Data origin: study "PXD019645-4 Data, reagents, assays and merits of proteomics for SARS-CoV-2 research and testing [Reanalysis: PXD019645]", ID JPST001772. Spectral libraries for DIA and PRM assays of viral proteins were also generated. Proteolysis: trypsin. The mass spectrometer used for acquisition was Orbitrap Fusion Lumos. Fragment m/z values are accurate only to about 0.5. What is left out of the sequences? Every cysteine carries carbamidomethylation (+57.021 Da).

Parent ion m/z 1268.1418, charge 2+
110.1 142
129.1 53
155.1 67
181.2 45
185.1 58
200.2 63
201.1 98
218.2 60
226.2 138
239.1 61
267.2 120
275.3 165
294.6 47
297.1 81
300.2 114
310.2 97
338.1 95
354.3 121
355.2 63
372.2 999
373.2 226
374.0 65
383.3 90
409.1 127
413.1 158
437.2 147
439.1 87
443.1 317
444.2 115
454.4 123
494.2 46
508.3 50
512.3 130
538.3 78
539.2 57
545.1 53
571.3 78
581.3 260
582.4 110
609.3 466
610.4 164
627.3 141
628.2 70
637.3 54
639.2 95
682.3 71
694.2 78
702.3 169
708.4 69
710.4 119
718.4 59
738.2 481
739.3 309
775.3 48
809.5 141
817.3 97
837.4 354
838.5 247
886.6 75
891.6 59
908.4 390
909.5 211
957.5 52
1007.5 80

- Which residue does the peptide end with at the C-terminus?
  That is lysine (K).

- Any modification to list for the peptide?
  No, nothing to report.

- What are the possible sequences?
  #1 AEVTAHEVAVSLPSVEVDMQAPGAK (0.99)

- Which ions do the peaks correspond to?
  218.2 [y2], 275.3 [y3], 372.2 [y4], 443.1 [y5], 571.3 [y6], 702.3 [y7], 817.3 [y8], 300.2 [b3], 609.3 [b6], 738.2 [b7], 837.4 [b8], 908.4 [b9], 1007.5 [b10], 129.1 [y1-H2O], 383.3 [b4-H2O], 581.3 [a6], 809.5 [a8], 201.1 [b2 or y2-NH3], 110.1 [imm H], 610.4 [b6 iso1], 838.5 [b8 iso1], 909.5 [b9 iso1]

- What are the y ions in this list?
  y2, y3, y4, y5, y6, y7 and y8.

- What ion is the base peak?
  That's y4 at m/z 372.2, in other words the last 4 residues (PGAK), charge 1+.

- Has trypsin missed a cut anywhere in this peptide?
  The peptide contains none.